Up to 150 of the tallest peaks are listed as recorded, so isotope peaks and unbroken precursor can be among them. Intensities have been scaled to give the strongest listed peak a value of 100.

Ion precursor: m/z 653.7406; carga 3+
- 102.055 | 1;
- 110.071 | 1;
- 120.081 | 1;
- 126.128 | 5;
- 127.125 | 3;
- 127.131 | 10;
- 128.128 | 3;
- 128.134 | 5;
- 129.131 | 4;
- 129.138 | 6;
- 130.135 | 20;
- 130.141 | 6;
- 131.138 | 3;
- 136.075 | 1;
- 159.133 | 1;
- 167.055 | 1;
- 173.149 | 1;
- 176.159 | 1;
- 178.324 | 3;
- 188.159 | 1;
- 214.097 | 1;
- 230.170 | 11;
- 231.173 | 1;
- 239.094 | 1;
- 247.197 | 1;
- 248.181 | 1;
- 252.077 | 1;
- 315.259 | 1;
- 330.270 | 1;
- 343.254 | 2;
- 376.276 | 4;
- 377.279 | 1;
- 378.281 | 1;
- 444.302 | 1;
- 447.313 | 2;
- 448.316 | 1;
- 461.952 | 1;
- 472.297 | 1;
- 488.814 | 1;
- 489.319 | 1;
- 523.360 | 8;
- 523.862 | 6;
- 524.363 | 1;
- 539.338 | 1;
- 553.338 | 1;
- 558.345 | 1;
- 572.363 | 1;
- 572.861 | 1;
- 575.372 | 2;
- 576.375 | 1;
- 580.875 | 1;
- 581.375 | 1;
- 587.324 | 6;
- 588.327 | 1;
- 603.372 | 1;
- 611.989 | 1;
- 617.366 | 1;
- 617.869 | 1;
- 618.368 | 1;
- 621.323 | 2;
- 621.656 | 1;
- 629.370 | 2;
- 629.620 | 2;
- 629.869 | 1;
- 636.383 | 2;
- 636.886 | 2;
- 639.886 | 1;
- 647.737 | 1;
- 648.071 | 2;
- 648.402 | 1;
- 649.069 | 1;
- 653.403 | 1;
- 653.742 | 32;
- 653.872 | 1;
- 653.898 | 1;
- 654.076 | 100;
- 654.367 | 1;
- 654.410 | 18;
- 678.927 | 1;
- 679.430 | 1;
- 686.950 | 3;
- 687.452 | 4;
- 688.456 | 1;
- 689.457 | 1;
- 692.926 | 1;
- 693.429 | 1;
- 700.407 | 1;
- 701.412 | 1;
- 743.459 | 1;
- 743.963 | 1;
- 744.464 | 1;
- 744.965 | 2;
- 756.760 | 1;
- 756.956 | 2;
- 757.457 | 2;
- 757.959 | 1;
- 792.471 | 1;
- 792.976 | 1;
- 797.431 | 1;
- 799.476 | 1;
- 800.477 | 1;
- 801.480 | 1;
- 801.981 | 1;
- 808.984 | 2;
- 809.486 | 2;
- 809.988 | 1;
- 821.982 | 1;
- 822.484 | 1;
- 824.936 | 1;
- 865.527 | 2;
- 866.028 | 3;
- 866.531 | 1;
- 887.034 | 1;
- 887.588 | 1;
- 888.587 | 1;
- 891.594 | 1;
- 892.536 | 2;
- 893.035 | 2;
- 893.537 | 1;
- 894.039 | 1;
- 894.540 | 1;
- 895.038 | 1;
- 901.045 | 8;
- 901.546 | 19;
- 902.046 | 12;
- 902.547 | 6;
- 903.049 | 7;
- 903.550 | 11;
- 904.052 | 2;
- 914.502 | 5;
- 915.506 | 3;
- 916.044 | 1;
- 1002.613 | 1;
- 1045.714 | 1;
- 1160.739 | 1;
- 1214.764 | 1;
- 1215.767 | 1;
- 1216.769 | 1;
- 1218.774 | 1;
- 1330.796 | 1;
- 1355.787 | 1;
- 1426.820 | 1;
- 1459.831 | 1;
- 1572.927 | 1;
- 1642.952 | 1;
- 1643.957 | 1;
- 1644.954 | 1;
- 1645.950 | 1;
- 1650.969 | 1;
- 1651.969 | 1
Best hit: [TMT6plex]-LQ[Deamidated]DLVDK[TMT6plex]LQAK[TMT6plex]
P(correct): 0.99
Lower-ranked matches: none found
Modifications: a TMT 6/10/11-plex tag on the N-terminus, deamidation on Q2, a TMT 6/10/11-plex tag on K7 and a TMT 6/10/11-plex tag on K11
Molecular formula: C80[13C]12H158N17[15N]3O25
Bond coverage: 10 of 10
Neutral mass: 1958.200 Da
Residues the ladder does not order: none
Peak annotations: y1 376.28 | y2 447.31 | y3 575.37 | y5 1045.71 | y5(2+) 523.36 | y6 1160.74 | y6(2+) 580.88 | y8(2+) 686.95 | y9(2+) 744.46 | y10(2+) 808.98 | b1 343.25 | b2 472.30 | b3 587.32 | b4 700.41 | b5 799.48 | b6 914.50 | b7(2+) 636.38 | b8(2+) 692.93 | b9(2+) 756.96 | b10(2+) 792.47 | y3-NH3 558.35 | y6-NH3(2+) 572.36 | a1 315.26 | a2 444.30 | p-H2O(3+) 647.74 | p-NH3(3+) 648.07 | p(3+) 653.74 | cleaved tag 230.17 | tag reporter 126.13 | tag reporter 127.13 | tag reporter 127.13 | tag reporter 128.13 | tag reporter 128.13 | tag reporter 129.13 | tag reporter 129.14 | tag reporter 130.14 | tag reporter 130.14 | tag reporter 131.14 | cleaved tag+i 231.17 | y1+i 377.28 | y1+2i 378.28 | y2+i 448.32 | y5(2+)+i 523.86 | y5(2+)+2i 524.36 | y6-NH3(2+)+i 572.86 | y3+i 576.38 | y6(2+)+i 581.38 | b3+i 588.33 | b7(2+)+i 636.89 | p-NH3(3+)+i 648.40 | y8(2+)+i 687.45 | b8(2+)+i 693.43 | b4+i 701.41 | y9(2+)+i 744.97 | b9(2+)+i 757.46 | b9(2+)+2i 757.96 | b5+i 800.48 | b5+2i 801.48 | y10(2+)+i 809.49 | y10(2+)+2i 809.99 | b6+i 915.51

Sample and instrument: Origin (species): Mus musculus. Recorded for this sample: strain: C57BL/6J; material: quadriceps muscle; extract: TiO2 phosphopeptide enrichment (acetyl-lysine flow-through); sex: female; mixed groups: young, aged, aged + Corylin, pooled reference. Cleaved with trypsin. For these measurements the instrument was Orbitrap Fusion Lumos.